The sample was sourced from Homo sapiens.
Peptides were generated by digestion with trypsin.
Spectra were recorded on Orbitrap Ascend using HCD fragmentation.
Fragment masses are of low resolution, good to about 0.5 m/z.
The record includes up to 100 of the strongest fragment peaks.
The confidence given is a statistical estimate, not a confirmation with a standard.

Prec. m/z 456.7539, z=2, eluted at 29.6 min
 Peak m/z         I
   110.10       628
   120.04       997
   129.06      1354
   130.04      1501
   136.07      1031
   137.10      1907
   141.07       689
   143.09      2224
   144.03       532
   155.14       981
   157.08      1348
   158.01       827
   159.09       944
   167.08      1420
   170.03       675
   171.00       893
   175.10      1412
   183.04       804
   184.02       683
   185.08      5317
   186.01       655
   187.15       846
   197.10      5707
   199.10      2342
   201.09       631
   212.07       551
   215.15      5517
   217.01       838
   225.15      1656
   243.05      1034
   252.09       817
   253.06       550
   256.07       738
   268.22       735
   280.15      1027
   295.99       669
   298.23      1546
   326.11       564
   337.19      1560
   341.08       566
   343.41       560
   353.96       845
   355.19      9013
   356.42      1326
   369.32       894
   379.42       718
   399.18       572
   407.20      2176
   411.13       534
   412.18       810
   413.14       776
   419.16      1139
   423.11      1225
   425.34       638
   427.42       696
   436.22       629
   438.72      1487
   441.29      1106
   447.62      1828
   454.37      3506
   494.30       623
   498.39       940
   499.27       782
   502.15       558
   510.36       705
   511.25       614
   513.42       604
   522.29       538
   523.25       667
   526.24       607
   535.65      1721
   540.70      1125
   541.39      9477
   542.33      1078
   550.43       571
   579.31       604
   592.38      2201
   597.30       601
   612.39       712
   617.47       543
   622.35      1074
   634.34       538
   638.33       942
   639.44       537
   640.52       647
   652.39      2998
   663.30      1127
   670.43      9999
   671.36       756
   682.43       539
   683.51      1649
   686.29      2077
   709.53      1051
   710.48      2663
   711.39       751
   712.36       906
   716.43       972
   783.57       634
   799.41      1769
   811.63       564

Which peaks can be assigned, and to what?
mz,ion
185.08,y1
298.23,y2
355.19,y3
454.37,y4
541.39,y5
670.43,y6
783.57,y7
243.05,b2
652.39,y6-H2O
225.15,b2-H2O
441.29,b4-H2O
597.30,b6-H2O
710.48,b7-H2O
215.15,a2
542.33,y5 M+1
671.36,y6 M+1
711.39,b7-H2O M+1

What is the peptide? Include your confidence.
ELESVGIR(+10.01) [very strong, 99%]